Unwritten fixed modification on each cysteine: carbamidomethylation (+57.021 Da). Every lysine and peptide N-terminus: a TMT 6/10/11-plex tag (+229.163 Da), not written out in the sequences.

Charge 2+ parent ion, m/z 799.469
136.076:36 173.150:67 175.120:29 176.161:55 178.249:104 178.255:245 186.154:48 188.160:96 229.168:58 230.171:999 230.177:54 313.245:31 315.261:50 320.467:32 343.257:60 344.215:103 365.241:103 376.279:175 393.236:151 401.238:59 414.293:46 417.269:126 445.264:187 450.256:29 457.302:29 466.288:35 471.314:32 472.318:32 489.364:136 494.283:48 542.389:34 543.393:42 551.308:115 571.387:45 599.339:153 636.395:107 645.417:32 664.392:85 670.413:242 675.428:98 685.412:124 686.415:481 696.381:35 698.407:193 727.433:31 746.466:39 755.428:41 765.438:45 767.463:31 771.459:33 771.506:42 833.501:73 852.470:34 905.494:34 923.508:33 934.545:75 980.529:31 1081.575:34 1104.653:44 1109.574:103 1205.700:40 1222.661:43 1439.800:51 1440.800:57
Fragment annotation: 136.076 Imm-Y, 230.171 whole tag, 365.241 a1, 376.279 y1, 393.236 b1, 466.288 a2, 489.364 y2, 494.283 b2, 551.308 b3, 636.395 a4, 664.392 b4, 675.428 y4, 746.466 y5, 765.438 b5, 833.501 y6, 852.470 b6, 905.494 b7-H2O, 923.508 b7, 934.545 y7, 980.529 b8, 1081.575 a9, 1104.653 y9, 1109.574 b9, 1205.700 y10, 1222.661 b10
Match: YTGLTSAGELK [99%]
Modified residues: only the fixed ones
Monoisotopic mass: 1596.9129 Da
Explained intensity: 46%
Organism: Desulfitobacterium hafniense

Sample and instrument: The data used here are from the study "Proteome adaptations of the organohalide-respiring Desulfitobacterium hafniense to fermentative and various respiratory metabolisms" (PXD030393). The analysed material came from Desulfitobacterium hafniense DCB-2. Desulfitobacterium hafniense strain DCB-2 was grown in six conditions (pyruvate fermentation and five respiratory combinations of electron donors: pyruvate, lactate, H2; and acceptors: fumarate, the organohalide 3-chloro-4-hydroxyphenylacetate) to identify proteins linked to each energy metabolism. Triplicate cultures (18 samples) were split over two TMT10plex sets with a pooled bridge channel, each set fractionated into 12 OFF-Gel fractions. Sample conditions: strain: DCB-2; material: cells; extract: OFF-Gel peptide fraction; fraction: 07. Proteins were subjected to digestion with trypsin. Mass spectrometer: Orbitrap Fusion Lumos. Fragmentation method: HCD.